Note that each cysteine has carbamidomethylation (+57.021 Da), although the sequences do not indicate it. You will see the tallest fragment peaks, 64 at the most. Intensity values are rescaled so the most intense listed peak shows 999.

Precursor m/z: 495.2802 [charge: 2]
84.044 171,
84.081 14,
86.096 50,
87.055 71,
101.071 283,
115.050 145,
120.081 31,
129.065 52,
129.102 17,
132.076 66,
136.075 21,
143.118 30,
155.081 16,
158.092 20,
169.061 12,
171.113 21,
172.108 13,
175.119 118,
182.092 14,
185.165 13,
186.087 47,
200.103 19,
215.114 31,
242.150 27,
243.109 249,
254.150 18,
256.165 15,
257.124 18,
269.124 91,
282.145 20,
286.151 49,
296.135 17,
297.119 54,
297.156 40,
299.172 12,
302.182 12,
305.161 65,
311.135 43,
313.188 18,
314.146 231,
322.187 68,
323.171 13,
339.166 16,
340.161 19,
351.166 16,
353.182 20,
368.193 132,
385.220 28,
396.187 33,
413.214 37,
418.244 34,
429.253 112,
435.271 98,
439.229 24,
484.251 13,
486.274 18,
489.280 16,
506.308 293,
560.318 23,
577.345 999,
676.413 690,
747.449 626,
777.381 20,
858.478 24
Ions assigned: 175.119 [y1 +R], 322.187 [y2 +F], 435.271 [y3 +L], 506.308 [y4 +A], 577.345 [y5 +A], 676.413 [y6 +V], 747.449 [y7 +A], 115.050 [b2 +GG], 243.109 [b3 +Q], 314.146 [b4 +A], 413.214 [b5 +V], 484.251 [b6 +A], 158.092 [y1-NH3], 305.161 [y2-NH3], 418.244 [y3-NH3], 489.280 [y4-NH3], 560.318 [y5-NH3], 858.478 [y8-NH3], 296.135 [b4-H2O], 297.119 [b4-NH3], 396.187 [b5-NH3], 87.055 [a2], 215.114 [a3], 286.151 [a4], 385.220 [a5], 486.274 [parent-H2O^2], 143.118 [internal-AV-CO], 171.113 [internal-AV], 172.108 [internal-QA-CO], 186.087 [internal-GQ], 200.103 [internal-QA], 242.150 [internal-AVA], 256.165 [internal-AAL], 257.124 [internal-GQA], 299.172 [internal-QAV], 313.188 [internal-AVAA], 84.044 [Q-NH3 immonium], 86.096 [L/I immonium], 101.071 [Q immonium], 120.081 [F immonium]
Sequence: GGQAVAALFR (prob. 0.99)
Modified residues: none; Calculated monoisotopic mass: 988.5454 Da; Precursor mass error: +0.4 ppm; Source protein: PROP1-like PPR domain-containing protein (KIW84_074136, A0A9D4ZY80); Residues the ladder does not order: none

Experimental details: The sample is from Lathyrus oleraceus. Recorded for this sample: material: chloroplast membrane fraction; extract: sucrose gradient membrane fraction, in-gel tryptic digest. Protein cleavage by trypsin. Measured on Orbitrap Eclipse.